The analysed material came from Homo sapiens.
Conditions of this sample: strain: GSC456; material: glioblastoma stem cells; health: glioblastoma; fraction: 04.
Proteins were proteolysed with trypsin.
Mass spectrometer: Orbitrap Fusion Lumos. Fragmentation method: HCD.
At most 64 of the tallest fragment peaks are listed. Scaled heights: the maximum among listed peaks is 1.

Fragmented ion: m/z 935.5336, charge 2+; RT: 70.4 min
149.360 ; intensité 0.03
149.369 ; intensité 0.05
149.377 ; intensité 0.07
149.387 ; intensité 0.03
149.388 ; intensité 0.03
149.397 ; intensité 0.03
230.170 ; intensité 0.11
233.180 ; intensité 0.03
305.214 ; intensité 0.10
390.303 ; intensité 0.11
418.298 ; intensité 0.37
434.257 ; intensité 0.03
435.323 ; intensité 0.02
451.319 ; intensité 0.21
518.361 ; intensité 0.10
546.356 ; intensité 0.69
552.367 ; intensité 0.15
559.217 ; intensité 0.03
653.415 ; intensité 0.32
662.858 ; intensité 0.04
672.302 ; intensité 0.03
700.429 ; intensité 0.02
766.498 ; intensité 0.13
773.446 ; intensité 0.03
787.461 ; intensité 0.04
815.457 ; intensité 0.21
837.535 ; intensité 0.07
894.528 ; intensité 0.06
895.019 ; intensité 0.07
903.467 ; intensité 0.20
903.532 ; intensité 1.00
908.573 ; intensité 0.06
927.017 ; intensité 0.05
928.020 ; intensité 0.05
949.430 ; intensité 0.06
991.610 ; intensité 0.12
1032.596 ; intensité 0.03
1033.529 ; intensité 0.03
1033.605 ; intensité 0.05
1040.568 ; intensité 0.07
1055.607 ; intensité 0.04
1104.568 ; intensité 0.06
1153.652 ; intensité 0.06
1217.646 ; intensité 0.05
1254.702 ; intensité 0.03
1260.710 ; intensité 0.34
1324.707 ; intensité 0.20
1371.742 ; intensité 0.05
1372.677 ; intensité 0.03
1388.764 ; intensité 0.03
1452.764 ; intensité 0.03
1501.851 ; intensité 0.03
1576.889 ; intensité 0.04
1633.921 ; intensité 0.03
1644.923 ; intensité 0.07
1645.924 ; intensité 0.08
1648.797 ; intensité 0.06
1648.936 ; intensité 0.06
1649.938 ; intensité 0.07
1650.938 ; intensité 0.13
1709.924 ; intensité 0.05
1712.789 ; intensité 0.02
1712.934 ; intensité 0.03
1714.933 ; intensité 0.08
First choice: (+304.21)-LQPGDM(+15.99)AAITTK(+304.21), confident, 99%
PTMs: a TMTpro tag on the N-terminus, oxidation on M6 and a TMTpro tag on K12
Explained intensity: 72%
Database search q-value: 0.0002
Protein match: Superkiller complex protein 2 (SKIC2, Q15477)
Taxon: Homo sapiens
Observed mass: 1869.053 Da
Ions assigned: 305.21 cleaved tag, 390.30 a1, 418.30 b1, 451.32 y1, 518.36 a2, 546.36 b2, 552.37 y2, 559.22 PGDM(+15.99)AA internal, 653.42 y3, 662.86 y10²⁺, 700.43 b4, 766.50 y4, 787.46 a5, 815.46 b5, 837.54 y5, 903.53 p-CH4SO²⁺, 908.57 y6, 927.02 p-NH3²⁺, 991.61 y7-CH4SO, 1033.53 b7, 1040.57 b8-CH4SO, 1055.61 y7, 1104.57 b8, 1153.65 b9-CH4SO, 1217.65 b9, 1254.70 b10-CH4SO, 1260.71 y10-CH4SO, 1324.71 y10, 1388.76 y11-CH4SO, 1452.76 y11